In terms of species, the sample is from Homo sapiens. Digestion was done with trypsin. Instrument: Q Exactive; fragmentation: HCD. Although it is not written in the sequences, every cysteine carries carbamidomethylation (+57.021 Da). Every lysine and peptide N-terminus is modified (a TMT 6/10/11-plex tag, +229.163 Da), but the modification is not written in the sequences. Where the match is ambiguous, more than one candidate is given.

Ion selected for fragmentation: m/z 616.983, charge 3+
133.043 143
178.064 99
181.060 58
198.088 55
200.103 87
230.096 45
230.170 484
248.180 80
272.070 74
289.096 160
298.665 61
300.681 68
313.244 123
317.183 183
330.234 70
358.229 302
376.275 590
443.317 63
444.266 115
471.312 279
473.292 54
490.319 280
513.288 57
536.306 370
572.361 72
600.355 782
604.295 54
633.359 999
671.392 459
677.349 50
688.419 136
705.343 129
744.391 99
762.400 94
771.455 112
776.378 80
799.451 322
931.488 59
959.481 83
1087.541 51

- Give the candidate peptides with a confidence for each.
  {"QLEAQCQEPCK": 0.99}

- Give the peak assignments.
  376.275 y1
536.306 y2
633.359 y3
317.183 y3^2
762.400 y4
358.229 b1
471.312 b2
600.355 b3
671.392 b4
799.451 b5
959.481 b6
1087.541 b7
744.391 y4-H2O
330.234 a1
443.317 a2
572.361 a3
771.455 a5
931.488 a6
200.103 internal AQ
289.096 internal QC
133.043 imm C(cam)
230.170 tag ion

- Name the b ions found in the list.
  b1, b2, b3, b4, b5, b6 and b7.

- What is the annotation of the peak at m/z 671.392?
  The signal at m/z 671.392 corresponds to b4, namely the first 4 residues (QLEA), charge 1+.

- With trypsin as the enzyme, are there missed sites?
  Missed sites: 0.